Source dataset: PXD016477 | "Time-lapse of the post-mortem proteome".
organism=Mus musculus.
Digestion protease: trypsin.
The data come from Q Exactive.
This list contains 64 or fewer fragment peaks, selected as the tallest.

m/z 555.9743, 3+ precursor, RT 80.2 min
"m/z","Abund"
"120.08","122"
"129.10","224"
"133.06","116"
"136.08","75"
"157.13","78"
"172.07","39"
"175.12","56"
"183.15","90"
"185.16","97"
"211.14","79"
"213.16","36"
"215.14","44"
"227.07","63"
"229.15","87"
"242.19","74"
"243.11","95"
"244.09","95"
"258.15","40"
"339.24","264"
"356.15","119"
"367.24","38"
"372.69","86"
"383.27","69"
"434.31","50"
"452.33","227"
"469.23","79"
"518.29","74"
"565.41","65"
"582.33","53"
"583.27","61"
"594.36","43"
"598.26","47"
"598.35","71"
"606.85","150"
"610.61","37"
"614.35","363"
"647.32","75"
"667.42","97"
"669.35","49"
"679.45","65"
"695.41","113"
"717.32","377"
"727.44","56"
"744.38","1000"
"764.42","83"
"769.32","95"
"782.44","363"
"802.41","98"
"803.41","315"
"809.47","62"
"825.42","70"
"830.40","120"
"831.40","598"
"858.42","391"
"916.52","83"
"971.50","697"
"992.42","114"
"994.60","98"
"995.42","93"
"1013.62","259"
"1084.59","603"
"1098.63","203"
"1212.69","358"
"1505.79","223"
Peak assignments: [(129.10, "y1-H2O"), (227.07, "b2-NH3"), (244.09, "b2"), (258.15, "y2-H2O"), (339.24, "internal-PLK"), (356.15, "internal-PEE"), (372.69, "y6^2+"), (469.23, "internal-PEEI"), (518.29, "y4"), (565.41, "internal-PLKIL"), (582.33, "b5"), (606.85, "y10^2+"), (647.32, "y5"), (679.45, "internal-PLKILN"), (695.41, "b6"), (744.38, "y6"), (858.42, "y7"), (971.50, "y8"), (1084.59, "y9"), (1212.69, "y10")]
Proposed peptide: DQPLKILNPEEIEK (secure, 99%)
Molecular formula: C74H124N18O25
Theoretical neutral mass: 1664.8985 Da
Error: +1.5 ppm
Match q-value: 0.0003
Protein's organism: Mus musculus
Measured neutral mass: 1664.901 Da
Stretches of unproven order: D1-Q2, P3-L4, E11-K14